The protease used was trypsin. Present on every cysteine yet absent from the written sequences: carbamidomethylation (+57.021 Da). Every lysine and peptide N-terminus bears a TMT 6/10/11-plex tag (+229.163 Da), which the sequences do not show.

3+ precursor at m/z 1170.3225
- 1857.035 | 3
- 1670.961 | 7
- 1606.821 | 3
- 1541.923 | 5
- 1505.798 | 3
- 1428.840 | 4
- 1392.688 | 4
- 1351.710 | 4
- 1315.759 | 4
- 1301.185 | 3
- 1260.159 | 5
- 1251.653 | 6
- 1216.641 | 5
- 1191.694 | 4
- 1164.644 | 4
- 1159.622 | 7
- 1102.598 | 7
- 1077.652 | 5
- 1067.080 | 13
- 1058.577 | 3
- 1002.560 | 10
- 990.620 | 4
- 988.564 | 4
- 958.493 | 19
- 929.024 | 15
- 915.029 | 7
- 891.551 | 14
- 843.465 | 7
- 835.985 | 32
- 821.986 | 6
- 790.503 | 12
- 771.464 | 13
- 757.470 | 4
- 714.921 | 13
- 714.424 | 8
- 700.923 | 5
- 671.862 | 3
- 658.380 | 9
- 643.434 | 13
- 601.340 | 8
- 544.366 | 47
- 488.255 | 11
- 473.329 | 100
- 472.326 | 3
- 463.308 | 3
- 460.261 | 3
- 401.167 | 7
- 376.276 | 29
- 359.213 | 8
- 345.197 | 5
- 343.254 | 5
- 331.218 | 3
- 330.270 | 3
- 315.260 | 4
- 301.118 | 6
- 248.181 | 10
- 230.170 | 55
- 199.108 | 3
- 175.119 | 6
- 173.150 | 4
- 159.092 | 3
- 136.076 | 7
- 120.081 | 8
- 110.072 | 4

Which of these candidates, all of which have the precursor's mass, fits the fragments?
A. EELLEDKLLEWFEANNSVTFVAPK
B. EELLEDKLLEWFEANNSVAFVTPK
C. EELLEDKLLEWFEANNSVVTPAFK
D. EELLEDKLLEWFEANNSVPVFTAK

A, that is, EELLEDKLLEWFEANNSVTFVAPK. In terms of matched b and y ions, the counts are 31 for A, 29 for B, 28 for C and 28 for D.

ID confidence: high, 90%
Interpreted peaks:
  120.081 Imm-F
  159.092 Imm-W
  230.170 intact tag
  331.218 a(1)
  359.213 b(1)
  376.276 y(1)
  460.261 a(2)
  473.329 y(2)
  488.255 b(2)
  544.366 y(3)
  601.340 b(3)
  643.434 y(4)
  658.380 b(7)++
  714.424 b(4)
  714.921 b(8)++
  771.464 b(9)++
  790.503 y(5)
  835.985 b(10)++
  843.465 b(5)
  891.551 y(6)
  929.024 b(11)++
  958.493 b(6)
  990.620 y(7)
  1002.560 b(12)++
  1058.577 b(13)-NH3++
  1067.080 b(13)++
  1077.652 y(8)
  1102.598 b(14)++
  1159.622 b(15)++
  1164.644 precursor-NH3+++
  1191.694 y(9)
  1216.641 b(16)++
  1251.653 b(17)-NH3++
  1260.159 b(17)++
  1301.185 b(18)-NH3++
  1315.759 b(7)
  1351.710 b(19)-NH3++
  1428.840 b(8)
  1541.923 b(9)
  1670.961 b(10)
  1857.035 b(11)